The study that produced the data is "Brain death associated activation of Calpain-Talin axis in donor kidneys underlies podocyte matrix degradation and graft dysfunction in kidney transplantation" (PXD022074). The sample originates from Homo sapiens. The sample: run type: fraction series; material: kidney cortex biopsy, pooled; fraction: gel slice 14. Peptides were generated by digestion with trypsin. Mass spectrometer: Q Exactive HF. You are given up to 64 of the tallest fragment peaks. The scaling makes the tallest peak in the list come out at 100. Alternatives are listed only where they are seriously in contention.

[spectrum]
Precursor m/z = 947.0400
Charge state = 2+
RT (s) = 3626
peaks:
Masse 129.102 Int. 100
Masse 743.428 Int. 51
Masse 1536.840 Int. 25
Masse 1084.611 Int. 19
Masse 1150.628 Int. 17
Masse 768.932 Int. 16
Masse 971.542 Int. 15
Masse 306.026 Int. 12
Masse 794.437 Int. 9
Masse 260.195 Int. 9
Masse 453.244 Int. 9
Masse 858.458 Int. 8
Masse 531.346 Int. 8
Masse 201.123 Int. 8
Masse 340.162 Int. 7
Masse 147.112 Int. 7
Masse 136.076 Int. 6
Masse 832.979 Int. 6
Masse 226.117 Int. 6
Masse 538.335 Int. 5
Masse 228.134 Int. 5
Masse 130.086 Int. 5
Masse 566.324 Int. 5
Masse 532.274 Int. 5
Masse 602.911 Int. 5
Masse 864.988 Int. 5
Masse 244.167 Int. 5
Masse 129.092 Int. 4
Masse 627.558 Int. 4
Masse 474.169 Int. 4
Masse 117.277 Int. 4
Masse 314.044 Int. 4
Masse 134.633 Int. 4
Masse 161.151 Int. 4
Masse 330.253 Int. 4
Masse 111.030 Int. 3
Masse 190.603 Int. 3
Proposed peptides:
1. DIKPQNLLLDPDTAVLK, 99%
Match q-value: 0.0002
Precursor neutral mass: 1892.065 Da
Order taken from the database: D1-I2, P4-L7, P11-D12, T13-V15
Fragment annotation: y1-H2O+ at 129.102 | y1-NH3+ at 130.086 | y1+ at 147.112 | a2+ at 201.123 | internal PQ at 226.117 | internal NL at 228.134 | y2+ at 260.195 | internal PQN at 340.162 | internal PQNL at 453.244 | y5+ at 531.346 | internal PQNLL at 566.324 | y7+ at 743.428 | y14++ at 768.932 | y15++ at 832.979 | y8+ at 858.458 | b16-H2O++ at 864.988 | y9+ at 971.542 | y10+ at 1084.611 | b10+ at 1150.628 | y14+ at 1536.840